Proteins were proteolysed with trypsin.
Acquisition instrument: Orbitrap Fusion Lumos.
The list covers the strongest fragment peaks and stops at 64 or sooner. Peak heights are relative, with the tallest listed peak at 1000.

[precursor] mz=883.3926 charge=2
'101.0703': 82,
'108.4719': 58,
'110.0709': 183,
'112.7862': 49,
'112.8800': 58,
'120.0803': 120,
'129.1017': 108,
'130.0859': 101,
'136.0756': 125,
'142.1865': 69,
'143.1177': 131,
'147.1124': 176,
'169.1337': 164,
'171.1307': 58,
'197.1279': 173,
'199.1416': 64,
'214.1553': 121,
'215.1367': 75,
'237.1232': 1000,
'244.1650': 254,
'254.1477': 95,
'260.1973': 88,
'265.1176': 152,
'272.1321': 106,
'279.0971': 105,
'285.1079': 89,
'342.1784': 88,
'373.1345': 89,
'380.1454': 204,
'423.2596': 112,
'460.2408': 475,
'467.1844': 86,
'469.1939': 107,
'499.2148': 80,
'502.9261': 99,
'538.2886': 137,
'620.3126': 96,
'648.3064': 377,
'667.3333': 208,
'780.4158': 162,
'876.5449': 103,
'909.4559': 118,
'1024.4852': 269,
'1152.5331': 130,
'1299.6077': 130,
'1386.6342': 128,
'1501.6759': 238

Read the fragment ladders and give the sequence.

The precursor appears at m/z 883.3926 with charge 2+; its neutral mass is 1764.771 Da.

Reading from the C-terminal end, the y series starts at water plus a proton (19.018):
y1 147.1124: +128.0946 = K
y2 260.1973: +113.0849 = L/I
y3 423.2596: +163.0623 = Y
y4 538.2886: +115.0290 = D
y5 667.3333: +129.0447 = E
y6 780.4158: +113.0825 = L/I
y7 909.4559: +129.0401 = E
y8 1024.4852: +115.0293 = D
y9 1152.5331: +128.0479 = Q
y10 1299.6077: +147.0746 = F
y11 1386.6342: +87.0265 = S
y12 1501.6759: +115.0417 = D
Taking the last y ion from MH+ leaves 264.10 = maybe T + Y; order not shown

For the b series, read from the N-terminus and start from a proton (1.007):
b2 265.1176: +264.1103 = maybe T + Y; order not shown
b3 380.1454: +115.0278 = D
b4 467.1844: +87.0390 = S

So far the sequence reads [264.1103]DSFQDELEDYLK, with masses in place of the unread parts. Any L could be I.

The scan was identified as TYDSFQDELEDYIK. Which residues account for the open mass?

TY accounts for the 264.1103 gap (calc. 264.111).
Peptide mass: 1764.773 Da (calculated).

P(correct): 99%
Fragment ions: 237.1232 a2; 1024.4852 y8; 1501.6759 y12; 667.3333 y5; 380.1454 b3; 147.1124 y1; 780.4158 y6; 265.1176 b2; 538.2886 y4; 1299.6077 y10; 1152.5331 y9; 1386.6342 y11; 136.0756 Imm-Y; 120.0803 Imm-F; 909.4559 y7; 423.2596 y3; 129.1017 y1-H2O; 279.0971 int(YD); 130.0859 y1-NH3; 373.1345 int(QDE); 260.1973 y2; 467.1844 b4; 101.0703 Imm-Q